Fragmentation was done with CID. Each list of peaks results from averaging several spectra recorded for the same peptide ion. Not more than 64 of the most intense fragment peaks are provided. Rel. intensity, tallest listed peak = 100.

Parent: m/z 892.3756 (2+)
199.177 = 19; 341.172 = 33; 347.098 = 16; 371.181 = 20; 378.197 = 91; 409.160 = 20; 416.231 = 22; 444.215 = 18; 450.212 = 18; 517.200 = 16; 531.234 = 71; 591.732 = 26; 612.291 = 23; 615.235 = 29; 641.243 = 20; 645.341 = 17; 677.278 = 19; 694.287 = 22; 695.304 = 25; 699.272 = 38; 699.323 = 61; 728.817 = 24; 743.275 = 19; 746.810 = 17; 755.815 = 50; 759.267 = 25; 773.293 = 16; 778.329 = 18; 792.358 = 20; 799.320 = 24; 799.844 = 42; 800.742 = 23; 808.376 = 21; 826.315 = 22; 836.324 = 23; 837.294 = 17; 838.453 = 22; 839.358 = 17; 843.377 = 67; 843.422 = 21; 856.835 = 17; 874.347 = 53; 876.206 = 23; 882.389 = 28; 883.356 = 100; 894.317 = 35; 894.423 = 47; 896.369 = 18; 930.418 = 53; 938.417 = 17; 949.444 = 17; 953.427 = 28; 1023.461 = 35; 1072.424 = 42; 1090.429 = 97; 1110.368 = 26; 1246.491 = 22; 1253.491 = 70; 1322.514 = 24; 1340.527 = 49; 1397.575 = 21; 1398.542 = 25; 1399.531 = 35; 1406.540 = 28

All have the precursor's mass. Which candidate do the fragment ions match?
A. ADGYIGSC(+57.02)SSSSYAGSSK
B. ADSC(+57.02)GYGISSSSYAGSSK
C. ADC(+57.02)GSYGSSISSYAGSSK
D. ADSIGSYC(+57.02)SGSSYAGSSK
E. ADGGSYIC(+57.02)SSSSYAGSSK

D; ADSIGSYC(+57.02)SGSSYAGSSK. b and y ions matched to peaks: 6 for A, 7 for B, 8 for C, 17 for D and 6 for E.

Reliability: very strong, 99%
What each peak is:
ion	m/z
parent-H2O(2+)	883.356
y11	1090.429
y4	378.197
b6	531.234
y12	1253.491
y9	843.377
y7	699.323
y10	930.418
y15(2+)	755.815
y13	1340.527
y11-H2O	1072.424
y14(2+)	699.272
b14	1406.540
y13-H2O	1322.514
y16(2+)	799.320
y6	612.291
b8-H2O	836.324
b7	694.287
y14	1397.575
internal SSYA	409.160
b5	444.215
y17(2+)	856.835
y15-H2O(2+)	746.810